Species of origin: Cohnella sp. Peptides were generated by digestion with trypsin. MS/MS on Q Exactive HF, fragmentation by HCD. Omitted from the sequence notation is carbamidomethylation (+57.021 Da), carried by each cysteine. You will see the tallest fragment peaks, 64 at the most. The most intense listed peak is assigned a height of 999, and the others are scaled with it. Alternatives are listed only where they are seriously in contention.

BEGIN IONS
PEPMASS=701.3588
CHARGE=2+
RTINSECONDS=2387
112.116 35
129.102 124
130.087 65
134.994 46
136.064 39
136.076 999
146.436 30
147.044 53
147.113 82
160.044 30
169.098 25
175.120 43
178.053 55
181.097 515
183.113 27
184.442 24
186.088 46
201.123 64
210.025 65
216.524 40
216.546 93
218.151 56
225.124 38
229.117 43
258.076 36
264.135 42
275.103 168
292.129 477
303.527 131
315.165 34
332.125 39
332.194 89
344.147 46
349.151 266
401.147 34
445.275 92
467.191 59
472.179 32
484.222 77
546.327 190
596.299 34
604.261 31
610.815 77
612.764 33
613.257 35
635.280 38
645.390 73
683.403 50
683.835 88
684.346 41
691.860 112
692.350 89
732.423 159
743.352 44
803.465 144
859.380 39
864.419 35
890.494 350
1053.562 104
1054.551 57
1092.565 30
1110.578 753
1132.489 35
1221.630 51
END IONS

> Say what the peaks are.
y1-H2O: 129.102
y1-NH3: 130.087
immonium Y: 136.076
y1: 147.113
internal QG: 186.088
y2-NH3: 201.123
y2: 218.151
a2: 264.135
b2-NH3: 275.103
b2: 292.129
y3-NH3: 315.165
b3-NH3: 332.125
y3: 332.194
b3: 349.151
y4: 445.275
y5: 546.327
y12-H2O^2+: 610.815
y6: 645.390
prec-H2O^2+: 692.350
y7: 732.423
y8: 803.465
y9: 890.494
y10: 1053.562
y11-H2O: 1092.565
y11: 1110.578
y12-NH3: 1221.630

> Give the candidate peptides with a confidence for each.
YQGYSASVTLNAK (99%)